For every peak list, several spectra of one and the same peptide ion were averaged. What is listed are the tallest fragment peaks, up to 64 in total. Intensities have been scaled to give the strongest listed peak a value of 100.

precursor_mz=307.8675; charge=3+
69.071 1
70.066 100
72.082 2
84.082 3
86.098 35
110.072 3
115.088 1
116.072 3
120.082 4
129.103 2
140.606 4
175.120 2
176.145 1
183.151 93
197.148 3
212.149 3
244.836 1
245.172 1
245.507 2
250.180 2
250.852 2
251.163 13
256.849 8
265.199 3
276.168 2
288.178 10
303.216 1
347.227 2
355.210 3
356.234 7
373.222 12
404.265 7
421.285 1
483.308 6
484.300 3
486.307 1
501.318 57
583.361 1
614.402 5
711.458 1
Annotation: 303.216 is y2+ +RK, 404.265 is y3+ +T, 501.318 is y4+ +P, 251.163 is y4++, 614.402 is y5+ +L, 711.458 is y6+ +P, 356.234 is y6++, 421.285 is b4+, 129.103 is y1-H2O+, 483.308 is y4-H2O+, 347.227 is y6-H2O++, 183.151 is a2+, 355.210 is internal PTR, 70.066 is imm(P), 84.082 is imm(K-NH3), 86.098 is imm(L/I)
Possible identities:
- PIPLPTRK (0.99)
Modifications: none
Monoisotopic mass: 920.5807 Da
Explained intensity: 82%
Backbone bonds with an ion: 5 of 7
Organism: Escherichia coli

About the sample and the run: The sample material stems from Escherichia coli. Dissociation method: HCD.